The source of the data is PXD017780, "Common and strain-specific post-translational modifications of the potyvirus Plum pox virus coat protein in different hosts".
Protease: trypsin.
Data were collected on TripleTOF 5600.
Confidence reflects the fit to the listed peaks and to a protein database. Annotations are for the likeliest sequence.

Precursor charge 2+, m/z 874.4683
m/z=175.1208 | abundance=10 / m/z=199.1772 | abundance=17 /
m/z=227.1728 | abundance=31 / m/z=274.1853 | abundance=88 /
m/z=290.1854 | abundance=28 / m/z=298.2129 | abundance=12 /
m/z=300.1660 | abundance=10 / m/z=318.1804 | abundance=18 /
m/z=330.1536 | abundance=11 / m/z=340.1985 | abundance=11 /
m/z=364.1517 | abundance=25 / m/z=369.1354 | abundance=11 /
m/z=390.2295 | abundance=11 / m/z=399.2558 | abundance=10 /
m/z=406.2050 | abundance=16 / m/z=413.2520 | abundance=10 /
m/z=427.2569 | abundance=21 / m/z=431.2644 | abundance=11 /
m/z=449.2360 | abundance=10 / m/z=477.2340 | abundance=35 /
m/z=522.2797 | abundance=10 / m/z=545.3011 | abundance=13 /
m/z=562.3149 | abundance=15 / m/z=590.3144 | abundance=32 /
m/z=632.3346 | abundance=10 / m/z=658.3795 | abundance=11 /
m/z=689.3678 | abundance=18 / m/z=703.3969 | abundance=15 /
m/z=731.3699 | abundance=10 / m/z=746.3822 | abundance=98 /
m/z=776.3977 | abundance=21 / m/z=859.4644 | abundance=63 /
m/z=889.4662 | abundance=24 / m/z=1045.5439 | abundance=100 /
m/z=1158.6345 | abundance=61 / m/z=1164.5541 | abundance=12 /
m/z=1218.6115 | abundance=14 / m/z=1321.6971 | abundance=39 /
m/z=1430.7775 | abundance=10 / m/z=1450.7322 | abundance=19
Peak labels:
  175.1208 y1
  274.1853 y2
  545.3011 y5
  632.3346 y6
  689.3678 y7
  746.3822 y8
  859.4644 y9
  1045.5439 y10
  1158.6345 y11
  1321.6971 y12
  1450.7322 y13
  227.1728 b2
  298.2129 b3
  427.2569 b4
  590.3144 b5
  703.3969 b6
  889.4662 b7
  199.1772 a2
  364.1517 internal AEY
  413.2520 internal IWI
  477.2340 internal IAEY
Leading candidate: IIAEYIWIGGSGVDVR
Est. probability: 99%
Other possibilities: -
Elemental formula: C81H126N20O23; Mass error: -4.8 ppm; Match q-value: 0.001